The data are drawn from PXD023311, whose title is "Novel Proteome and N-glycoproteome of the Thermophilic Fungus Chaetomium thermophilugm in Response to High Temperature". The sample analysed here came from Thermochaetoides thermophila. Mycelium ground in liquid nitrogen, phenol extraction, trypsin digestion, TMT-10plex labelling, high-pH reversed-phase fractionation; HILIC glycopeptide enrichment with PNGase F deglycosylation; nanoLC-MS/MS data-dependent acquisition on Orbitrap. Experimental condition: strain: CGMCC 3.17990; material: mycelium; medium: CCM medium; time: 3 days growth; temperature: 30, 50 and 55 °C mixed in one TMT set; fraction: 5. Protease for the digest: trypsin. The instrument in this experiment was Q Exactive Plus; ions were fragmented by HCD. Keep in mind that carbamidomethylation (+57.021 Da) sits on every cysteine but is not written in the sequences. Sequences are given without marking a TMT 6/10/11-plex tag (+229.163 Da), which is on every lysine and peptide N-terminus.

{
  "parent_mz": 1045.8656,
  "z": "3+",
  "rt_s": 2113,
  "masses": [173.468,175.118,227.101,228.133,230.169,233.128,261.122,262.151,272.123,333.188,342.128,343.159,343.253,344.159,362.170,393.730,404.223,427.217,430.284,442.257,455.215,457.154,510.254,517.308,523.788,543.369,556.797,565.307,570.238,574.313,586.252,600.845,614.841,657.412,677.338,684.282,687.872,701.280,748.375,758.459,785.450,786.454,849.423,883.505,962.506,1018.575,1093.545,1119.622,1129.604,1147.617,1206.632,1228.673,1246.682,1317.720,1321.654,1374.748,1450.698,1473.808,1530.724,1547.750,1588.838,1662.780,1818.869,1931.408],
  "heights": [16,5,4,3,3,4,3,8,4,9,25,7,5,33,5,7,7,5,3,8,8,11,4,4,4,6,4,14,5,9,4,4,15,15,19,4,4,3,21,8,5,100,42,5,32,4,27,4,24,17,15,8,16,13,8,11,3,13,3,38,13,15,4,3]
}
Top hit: LSLNEPYTVAGVDPEDLMLTACLAASR (0.99)
Molecular formula: C133[13C]4H224N33[15N]O45S2
Precursor mass error: -2.6 ppm
Intensity explained: 84%
Bonds covered: 25 of 26
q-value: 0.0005
Interpreted peaks: 175.118 -> y1 | 227.101 -> int(EP) | 228.133 -> int(LN) | 230.169 -> cleaved tag | 233.128 -> int(PY-CO) | 261.122 -> int(PY) | 262.151 -> y2 | 272.123 -> int(GVD) | 333.188 -> y3 | 342.128 -> int(DPE) | 343.159 -> int(AGVD) | 343.253 -> b1 | 344.159 -> int(PYT-H2O) | 362.170 -> int(PYT) | 404.223 -> y4 | 430.284 -> b2 | 455.215 -> int(PEDL) | 457.154 -> int(DPED) | 517.308 -> y5 | 543.369 -> b3 | 586.252 -> int(PEDLM) | 657.412 -> b4 | 677.338 -> y6 | 748.375 -> y7 | 758.459 -> a5 | 786.454 -> b5 | 849.423 -> y8 | 883.505 -> b6 | 962.506 -> y9 | 1093.545 -> y10 | 1119.622 -> a8 | 1129.604 -> b8-H2O | 1147.617 -> b8 | 1206.632 -> y11 | 1228.673 -> b9-H2O | 1246.682 -> b9 | 1317.720 -> b10 | 1321.654 -> y12 | 1374.748 -> b11 | 1450.698 -> y13 | 1473.808 -> b12 | 1530.724 -> y14-NH3 | 1547.750 -> y14 | 1588.838 -> b13 | 1662.780 -> y15 | 1818.869 -> y17